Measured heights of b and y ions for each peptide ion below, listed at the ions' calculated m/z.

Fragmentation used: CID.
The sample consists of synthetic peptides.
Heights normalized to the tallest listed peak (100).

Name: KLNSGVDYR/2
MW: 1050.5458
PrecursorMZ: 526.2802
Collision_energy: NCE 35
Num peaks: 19
175.119 1 y1
242.186 1 b2
305.153 1 y5^2+
338.182 100 y2
356.229 1 b3
405.691 1 y7^2+
439.224 1 b8^2+
443.261 1 b4
453.209 1 y3
462.233 1 y8^2+
500.283 1 b5
552.278 1 y4
599.351 1 b6
609.299 3 y5
696.331 6 y6
714.378 74 b7
810.374 10 y7
877.441 1 b8
923.458 9 y8

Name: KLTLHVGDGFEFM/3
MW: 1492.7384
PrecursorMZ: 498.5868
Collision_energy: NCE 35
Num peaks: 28
150.058 12 y1
172.121 1 b3^2+
242.186 1 b2
297.127 13 y2
297.192 13 b5^2+
343.234 1 b3
346.726 1 b6^2+
375.237 1 b7^2+
426.169 5 y3
432.751 1 b8^2+
456.318 1 b4
461.261 1 b9^2+
519.721 1 y9^2+
534.795 2 b10^2+
573.238 1 y4
576.263 1 y10^2+
593.377 1 b5
599.317 35 b11^2+
630.259 1 y5
672.851 100 b12^2+
683.329 29 y12^2+
692.445 1 b6
745.286 1 y6
749.467 1 b7
802.308 1 y7
864.494 1 b8
901.376 1 y8
1197.626 1 b11

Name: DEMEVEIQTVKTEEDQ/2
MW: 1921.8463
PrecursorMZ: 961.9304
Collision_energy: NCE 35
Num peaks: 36
376.117 2 b3
391.146 3 y3
475.227 2 y8^2+
505.160 4 b4
520.189 3 y4
539.257 3 y9^2+
604.228 12 b5
621.236 13 y5
651.816 1 b11^2+
660.320 5 y11^2+
702.340 6 b12^2+
733.271 17 b6
749.331 73 y6
766.861 4 b13^2+
774.375 12 y13^2+
831.382 21 b14^2+
839.896 26 y14^2+
846.355 25 b7
848.400 19 y7
888.896 100 b15^2+
904.417 56 y15^2+
949.447 25 y8
974.414 8 b8
1075.461 15 b9
1077.506 21 y9
1174.530 30 b10
1190.590 12 y10
1302.625 8 b11
1319.633 15 y11
1403.672 9 b12
1418.701 4 y12
1532.715 17 b13
1547.744 1 y13
1661.757 11 b14
1678.784 1 y14
1776.784 6 b15

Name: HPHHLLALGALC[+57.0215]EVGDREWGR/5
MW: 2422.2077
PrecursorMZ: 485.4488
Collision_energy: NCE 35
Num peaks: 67
170.417 1 b4^3+
175.119 2 y1
208.112 1 b5^3+
209.614 1 y3^2+
232.140 1 y2
235.119 3 b2
235.126 3 y5^3+
255.122 1 b4^2+
269.486 1 b7^3+
273.468 1 y6^3+
274.135 1 y4^2+
292.475 1 y7^3+
311.664 1 b5^2+
325.498 6 y8^3+
349.866 5 b10^3+
352.185 5 y5^2+
368.206 4 b6^2+
368.512 4 y9^3+
372.178 2 b3
387.561 40 b11^3+
403.725 3 b7^2+
409.699 5 y6^2+
418.220 4 y3
421.856 58 y10^3+
438.210 68 y7^2+
440.905 52 b12^3+
459.551 27 y11^3+
460.267 9 b8^2+
488.777 4 b9^2+
502.237 3 y13^3+
509.237 1 b4
516.942 17 b14^3+
524.296 100 b10^2+
535.949 2 b15^3+
539.932 1 y14^3+
547.262 2 y4
563.611 1 y15^3+
574.291 1 b16^3+
580.838 81 b11^2+
601.305 1 y16^3+
622.321 2 b5
626.325 1 b17^3+
632.280 97 y10^2+
639.000 1 y17^3+
660.853 17 b12^2+
669.339 1 b18^3+
684.686 1 y18^3+
688.822 4 y11^2+
703.363 1 y5
724.341 1 y12^2+
725.375 32 b13^2+
730.373 1 y19^3+
731.365 1 b19^3+
735.405 1 b6
752.852 1 y13^2+
762.724 1 y20^3+
774.909 1 b14^2+
803.420 1 b15^2+
806.442 1 b7
809.394 1 y14^2+
818.390 1 y6
844.912 1 y15^2+
875.412 1 y7
919.526 1 b8
976.548 1 b9
1047.585 1 b10
1103.523 1 y9

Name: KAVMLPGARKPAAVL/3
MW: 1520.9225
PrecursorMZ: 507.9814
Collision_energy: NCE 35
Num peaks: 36
200.139 1 b2
231.170 3 y2
272.170 1 b5^2+
299.208 1 b3
302.207 3 y3
349.207 1 b7^2+
373.245 1 y4
384.725 1 b8^2+
413.269 2 y8^2+
430.248 4 b4
441.780 1 y9^2+
462.776 1 b9^2+
470.297 5 y5
490.306 7 y10^2+
543.332 12 b5
546.848 4 y11^2+
575.350 1 b11^2+
598.392 1 y6
610.868 4 b12^2+
612.368 19 y12^2+
640.385 1 b6
646.387 9 b13^2+
661.902 27 y13^2+
695.921 7 b14^2+
697.407 100 b7
697.421 100 y14^2+
754.493 1 y7
768.444 1 b8
825.531 1 y8
882.552 1 y9
924.545 1 b9
979.605 5 y10
1052.640 1 b10
1092.689 1 y11
1223.729 1 y12
1322.798 1 y13

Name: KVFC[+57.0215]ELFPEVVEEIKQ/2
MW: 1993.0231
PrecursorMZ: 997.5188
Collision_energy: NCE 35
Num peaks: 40
375.239 2 b3
388.255 5 y3
487.264 1 y8^2+
511.262 1 b8^2+
517.298 5 y4
535.270 3 b4
575.784 2 b9^2+
609.324 1 y10^2+
625.318 5 b10^2+
646.341 8 y5
664.312 5 b5
674.852 3 b11^2+
730.388 3 y12^2+
739.373 7 b12^2+
745.409 9 y6
777.396 24 b6
803.895 15 b13^2+
810.403 1 y13^2+
844.477 6 y7
860.437 5 b14^2+
883.937 1 y14^2+
924.465 100 b7
924.484 100 b15^2+
933.471 4 y15^2+
973.520 2 y8
1021.518 2 b8
1070.573 68 y9
1150.560 8 b9
1217.641 28 y10
1249.629 19 b10
1330.725 9 y11
1348.697 18 b11
1459.768 5 y12
1477.740 8 b12
1606.782 13 b13
1619.799 4 y13
1719.866 23 b14
1766.867 3 y14
1847.961 2 b15
1865.935 1 y15

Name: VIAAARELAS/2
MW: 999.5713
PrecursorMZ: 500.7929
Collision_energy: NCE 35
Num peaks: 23
177.087 9 y2
213.160 17 b2
284.197 7 b3
288.161 1 y5^2+
290.171 1 y3
355.234 5 b4
356.211 1 b7^2+
359.198 1 y7^2+
394.717 7 y8^2+
412.753 23 b8^2+
419.214 1 y4
426.271 3 b5
448.272 100 b9^2+
451.259 2 y9^2+
575.315 6 y5
582.372 3 b6
646.352 13 y6
711.415 5 b7
717.389 12 y7
788.426 65 y8
824.499 39 b8
895.536 9 b9
901.510 1 y9

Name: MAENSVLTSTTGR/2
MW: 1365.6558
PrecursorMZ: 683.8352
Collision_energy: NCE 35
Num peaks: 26
203.085 1 b2
232.140 3 y2
332.127 6 b3
333.188 9 y3
434.236 19 y4
446.170 5 b4
461.254 1 y9^2+
518.275 1 y10^2+
521.268 50 y5
533.202 11 b5
582.796 8 y11^2+
618.315 2 y12^2+
622.315 63 y6
632.271 27 b6
735.400 100 y7
745.355 13 b7
834.468 29 y8
846.403 13 b8
921.500 15 y9
933.435 5 b9
1034.482 2 b10
1035.543 18 y10
1135.530 2 b11
1164.585 7 y11
1192.551 1 b12
1235.623 1 y12

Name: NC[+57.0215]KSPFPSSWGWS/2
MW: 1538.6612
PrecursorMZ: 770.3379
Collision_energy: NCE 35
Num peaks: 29
275.081 9 b2
292.129 5 y2
349.151 4 y3
403.176 7 b3
416.195 1 b7^2+
490.208 16 b4
503.227 2 b9^2+
535.230 6 y4
587.261 8 b5
596.266 6 b10^2+
622.262 9 y5
624.777 5 b11^2+
633.301 7 y11^2+
709.294 28 y6
713.316 24 y12^2+
717.817 67 b12^2+
734.329 87 b6
806.347 100 y7
831.382 5 b7
918.414 9 b8
953.415 5 y8
1005.446 11 b9
1050.468 26 y9
1137.500 22 y10
1191.525 14 b10
1248.547 10 b11
1265.595 16 y11
1425.626 1 y12
1434.626 1 b12

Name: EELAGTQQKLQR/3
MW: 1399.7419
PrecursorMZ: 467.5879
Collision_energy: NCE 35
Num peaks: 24
152.092 1 y2^2+
175.119 1 y1
208.634 1 y3^2+
259.092 1 b2
272.682 2 y4^2+
303.178 2 y2
336.711 2 y5^2+
372.177 1 b3
400.741 9 y6^2+
416.262 2 y3
443.214 2 b4
451.264 15 y7^2+
479.775 100 y8^2+
493.251 1 b9^2+
500.235 1 b5
515.294 40 y9^2+
544.357 1 y4
571.836 20 y10^2+
601.283 1 b6
636.357 1 y11^2+
672.415 1 y5
729.341 1 b7
800.474 1 y6
985.495 1 b9

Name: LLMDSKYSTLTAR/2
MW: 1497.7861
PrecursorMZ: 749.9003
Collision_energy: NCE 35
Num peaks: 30
227.175 6 b2
246.156 1 y2
347.204 6 y3
358.216 2 b3
406.219 1 y7^2+
426.220 2 b7^2+
460.288 6 y4
470.267 2 y8^2+
473.243 9 b4
513.783 14 y9^2+
520.260 1 b9^2+
560.275 8 b5
561.336 13 y5
571.296 12 y10^2+
636.816 87 y11^2+
648.367 43 y6
688.370 9 b6
693.358 27 y12^2+
811.431 100 y7
851.433 14 b7
938.465 5 b8
939.526 24 y8
1026.558 42 y9
1039.513 2 b9
1141.585 26 y10
1152.597 4 b10
1253.645 2 b11
1272.625 22 y11
1324.682 3 b12
1385.709 1 y12

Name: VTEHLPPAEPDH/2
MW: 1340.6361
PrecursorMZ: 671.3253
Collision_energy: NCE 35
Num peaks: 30
201.123 1 b2
271.104 1 y2
330.166 1 b3
333.148 1 y6^2+
339.184 1 b6^2+
368.156 11 y3
381.674 1 y7^2+
423.229 1 b8^2+
438.217 1 y8^2+
467.225 6 b4
497.199 2 y4
506.746 3 y9^2+
536.277 1 b10^2+
568.236 1 y5
571.267 3 y10^2+
580.309 66 b5
593.791 1 b11^2+
621.791 2 y11^2+
665.289 2 y6
677.362 1 b6
762.342 100 y7
774.414 1 b7
845.452 3 b8
875.426 9 y8
974.494 17 b9
1012.485 2 y9
1071.547 1 b10
1141.527 1 y10
1186.574 5 b11
1242.575 1 y11

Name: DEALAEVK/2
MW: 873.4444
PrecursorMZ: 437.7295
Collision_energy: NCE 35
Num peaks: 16
147.113 3 y1
223.634 1 y4^2+
245.077 50 b2
246.181 14 y2
280.176 1 y5^2+
316.114 30 b3
375.224 8 y3
380.216 2 y7^2+
429.198 56 b4
446.261 39 y4
500.235 5 b5
559.345 40 y5
629.278 6 b6
630.382 100 y6
728.346 5 b7
759.425 1 y7